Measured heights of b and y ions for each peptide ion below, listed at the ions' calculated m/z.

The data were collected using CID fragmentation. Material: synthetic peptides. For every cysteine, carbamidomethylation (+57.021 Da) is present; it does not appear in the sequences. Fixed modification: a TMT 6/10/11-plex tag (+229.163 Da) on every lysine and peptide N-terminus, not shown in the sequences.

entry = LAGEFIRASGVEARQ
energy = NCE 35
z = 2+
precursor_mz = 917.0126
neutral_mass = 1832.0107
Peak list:
343.254   10 (b1)
374.215   36 (y3)
414.291   9 (b2)
471.313   7 (b3)
503.257   2 (y4)
508.808   2 (b7++)
544.327   2 (b8++)
587.843   2 (b9++)
600.355   24 (b4)
602.326   2 (y5)
616.353   2 (b10++)
617.339   11 (y11++)
659.347   4 (y6)
665.888   5 (b11++)
681.860   3 (y12++)
710.371   3 (y13++)
730.409   25 (b12++)
745.889   3 (y14++)
746.379   11 (y7)
747.424   14 (b5)
765.927   14 (b13++)
817.416   17 (y8)
843.978   100 (b14++)
860.508   15 (b6)
973.517   2 (y9)
1016.609   12 (b7)
1086.601   2 (y10)
1087.646   7 (b8)
1174.678   5 (b9)
1231.700   5 (b10)
1233.670   7 (y11)
1330.768   8 (b11)
1362.712   1 (y12)
1459.811   73 (b12)
1490.771   2 (y14)
1530.848   6 (b13)

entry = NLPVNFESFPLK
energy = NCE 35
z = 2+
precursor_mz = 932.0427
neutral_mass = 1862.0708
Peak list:
344.213   39 (b1)
376.276   33 (y1)
457.297   63 (b2)
489.360   4 (y2)
548.816   1 (y7++)
554.350   6 (b3)
586.413   96 (y3)
653.418   16 (b4)
733.481   23 (y4)
760.440   6 (y11++)
767.461   22 (b5)
820.513   39 (y5)
914.530   21 (b6)
949.556   16 (y6)
1043.572   28 (b7)
1096.624   19 (y7)
1130.604   20 (b8)
1210.667   23 (y8)
1277.673   32 (b9)
1309.735   5 (y9)
1374.725   1 (b10)
1406.788   100 (y10)
1487.810   12 (b11)
1519.872   9 (y11)

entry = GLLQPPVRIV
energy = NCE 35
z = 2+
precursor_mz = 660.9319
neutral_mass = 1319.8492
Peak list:
287.192   10 (b1)
387.271   2 (y3)
400.276   23 (b2)
486.340   1 (y4)
513.360   32 (b3)
545.850   77 (b8++)
583.393   5 (y5)
602.392   9 (b9++)
641.418   100 (b4)
680.445   70 (y6)
738.471   2 (b5)
808.504   15 (y7)
921.588   20 (y8)
934.592   6 (b7)
1034.672   5 (y9)

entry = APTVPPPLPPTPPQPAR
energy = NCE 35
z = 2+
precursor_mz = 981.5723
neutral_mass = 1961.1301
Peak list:
301.207   8 (b1)
471.267   2 (y4)
480.767   3 (y9++)
499.308   11 (b3)
598.376   38 (b4)
634.362   3 (y12++)
665.373   5 (y6)
682.888   18 (y13++)
732.422   2 (y14++)
831.472   3 (y16++)
863.473   1 (y8)
960.526   14 (y9)
1002.619   4 (b8)
1073.610   1 (y10)
1170.663   4 (y11)
1267.716   8 (y12)
1297.772   2 (b11)
1364.769   100 (y13)
1463.837   1 (y14)
1619.936   1 (b14)
1661.937   18 (y16)

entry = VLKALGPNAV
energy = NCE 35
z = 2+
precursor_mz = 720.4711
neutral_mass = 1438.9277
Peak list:
329.239   7 (b1)
400.219   16 (y4)
442.323   5 (b2)
457.241   5 (y5)
492.355   39 (b5++)
520.865   25 (b6++)
569.392   5 (b7++)
570.325   5 (y6)
626.413   78 (b8++)
641.362   3 (y7)
661.932   100 (b9++)
799.581   14 (b3)
870.618   17 (b4)
983.702   29 (b5)
998.620   8 (y8)
1040.723   19 (b6)
1111.704   13 (y9)

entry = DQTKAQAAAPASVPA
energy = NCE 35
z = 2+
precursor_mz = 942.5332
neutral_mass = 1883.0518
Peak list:
541.298   4 (y6)
601.351   4 (b7++)
636.869   11 (b8++)
672.388   48 (b9++)
720.914   2 (b10++)
756.433   19 (b11++)
799.949   46 (b12++)
849.483   100 (b13++)
898.009   4 (b14++)
1130.657   2 (b6)
1201.694   2 (b7)
1272.731   6 (b8)
1343.768   19 (b9)
1697.959   2 (b13)